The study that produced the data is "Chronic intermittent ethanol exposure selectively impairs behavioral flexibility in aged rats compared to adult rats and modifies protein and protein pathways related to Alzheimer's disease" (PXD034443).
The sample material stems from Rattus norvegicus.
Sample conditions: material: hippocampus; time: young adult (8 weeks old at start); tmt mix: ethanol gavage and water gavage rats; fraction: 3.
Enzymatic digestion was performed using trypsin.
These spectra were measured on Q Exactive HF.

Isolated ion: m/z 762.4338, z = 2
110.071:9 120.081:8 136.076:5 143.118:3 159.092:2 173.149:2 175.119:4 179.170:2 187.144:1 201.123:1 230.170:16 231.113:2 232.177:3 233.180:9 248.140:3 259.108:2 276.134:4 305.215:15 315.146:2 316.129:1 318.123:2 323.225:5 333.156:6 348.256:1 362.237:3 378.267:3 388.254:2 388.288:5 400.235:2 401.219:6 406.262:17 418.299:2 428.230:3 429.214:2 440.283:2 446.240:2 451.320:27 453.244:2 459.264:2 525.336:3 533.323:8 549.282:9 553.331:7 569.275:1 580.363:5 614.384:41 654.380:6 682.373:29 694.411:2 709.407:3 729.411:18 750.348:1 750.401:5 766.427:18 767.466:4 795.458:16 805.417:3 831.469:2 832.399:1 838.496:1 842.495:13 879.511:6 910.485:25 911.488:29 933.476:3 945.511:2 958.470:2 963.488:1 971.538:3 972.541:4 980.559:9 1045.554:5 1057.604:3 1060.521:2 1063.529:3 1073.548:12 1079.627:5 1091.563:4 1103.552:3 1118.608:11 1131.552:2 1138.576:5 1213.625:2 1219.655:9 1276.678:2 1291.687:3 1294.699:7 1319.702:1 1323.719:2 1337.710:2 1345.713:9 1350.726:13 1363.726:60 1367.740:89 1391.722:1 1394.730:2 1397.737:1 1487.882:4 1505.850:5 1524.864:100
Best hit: (+304.21)-TFELDYK(+304.21) 0.99
Formula: C59[13C]14H112N10[15N]4O20
Cleavages seen: 6 of 6
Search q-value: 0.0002
Protein match: Beta-galactosidase (Glb1, A6I3N5)
Precursor neutral mass: 1522.853 Da
What each peak is:
immonium F	120.081
immonium Y	136.076
whole tag	305.215
a1	378.267
b1	406.262
y1	451.320
a2	525.336
b2	553.331
y2	614.384
a3	654.380
b3	682.373
y3	729.411
a4	767.466
b4	795.458
y4	842.495
b5	910.485
b5 M+1	911.488
y5	971.538
a6	1045.554
b6	1073.548
y6	1118.608